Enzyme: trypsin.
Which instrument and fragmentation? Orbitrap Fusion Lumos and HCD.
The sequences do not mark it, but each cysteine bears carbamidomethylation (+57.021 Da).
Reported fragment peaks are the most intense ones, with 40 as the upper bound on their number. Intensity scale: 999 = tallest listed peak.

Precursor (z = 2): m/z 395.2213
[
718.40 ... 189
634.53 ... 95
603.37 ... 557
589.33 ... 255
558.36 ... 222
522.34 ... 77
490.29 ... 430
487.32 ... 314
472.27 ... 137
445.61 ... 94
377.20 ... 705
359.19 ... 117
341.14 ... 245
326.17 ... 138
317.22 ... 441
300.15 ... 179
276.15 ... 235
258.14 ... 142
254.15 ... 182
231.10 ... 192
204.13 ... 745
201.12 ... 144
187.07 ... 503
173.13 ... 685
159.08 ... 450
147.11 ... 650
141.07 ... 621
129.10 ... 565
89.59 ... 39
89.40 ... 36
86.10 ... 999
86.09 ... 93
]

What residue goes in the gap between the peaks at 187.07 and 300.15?
The observed gap, 113.08, agrees with the residue mass of leucine or isoleucine (L/I), 113.08.

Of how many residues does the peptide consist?
It has 7 residues.

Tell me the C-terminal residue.
Lysine, symbol K.

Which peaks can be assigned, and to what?
86.10 (immonium L/I) | 129.10 (y1-18) | 147.11 (y1) | 159.08 (a2) | 187.07 (b2) | 231.10 (internal TE) | 258.14 (y2-18) | 276.15 (y2) | 300.15 (b3) | 359.19 (y3-18) | 377.20 (y3) | 472.27 (y4-18) | 490.29 (y4) | 603.37 (y5) | 718.40 (y6)

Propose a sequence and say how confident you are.
1. ADLLTEK, confident, 99%

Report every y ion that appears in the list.
y1, y2, y3, y4, y5 and y6.